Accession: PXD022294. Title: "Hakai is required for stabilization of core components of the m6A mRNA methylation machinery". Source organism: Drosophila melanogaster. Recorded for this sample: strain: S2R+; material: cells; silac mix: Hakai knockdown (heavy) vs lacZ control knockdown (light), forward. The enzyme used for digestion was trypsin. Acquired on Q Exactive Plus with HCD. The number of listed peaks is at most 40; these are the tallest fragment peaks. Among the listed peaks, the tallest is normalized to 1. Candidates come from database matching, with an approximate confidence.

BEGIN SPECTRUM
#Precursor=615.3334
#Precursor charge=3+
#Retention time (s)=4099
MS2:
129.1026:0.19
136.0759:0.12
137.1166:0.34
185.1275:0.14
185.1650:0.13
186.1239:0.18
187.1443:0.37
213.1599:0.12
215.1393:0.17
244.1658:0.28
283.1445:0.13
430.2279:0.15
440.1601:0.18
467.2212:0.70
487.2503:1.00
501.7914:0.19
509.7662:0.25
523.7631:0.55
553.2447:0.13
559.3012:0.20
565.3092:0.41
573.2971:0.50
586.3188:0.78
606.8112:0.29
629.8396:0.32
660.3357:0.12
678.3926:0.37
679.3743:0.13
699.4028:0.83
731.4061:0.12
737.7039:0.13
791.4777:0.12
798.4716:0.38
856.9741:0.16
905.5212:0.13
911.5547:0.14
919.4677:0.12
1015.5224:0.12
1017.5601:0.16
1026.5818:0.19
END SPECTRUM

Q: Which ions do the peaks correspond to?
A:
185.1275: y(1)
185.1650: internal IV-CO
213.1599: internal IV
430.2279: y(4)
467.2212: b(8)++
487.2503: y(5)
523.7631: b(9)++
573.2971: b(10)++
586.3188: y(6)
629.8396: b(11)++
679.3743: b(12)++
699.4028: y(7)
731.4061: y(14)++
798.4716: y(8)
856.9741: y(16)++
911.5547: y(9)
1026.5818: y(10)

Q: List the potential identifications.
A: {"MDK[+8.0142]GQIHDIVLVGGSTR[+10.0083]": 0.99}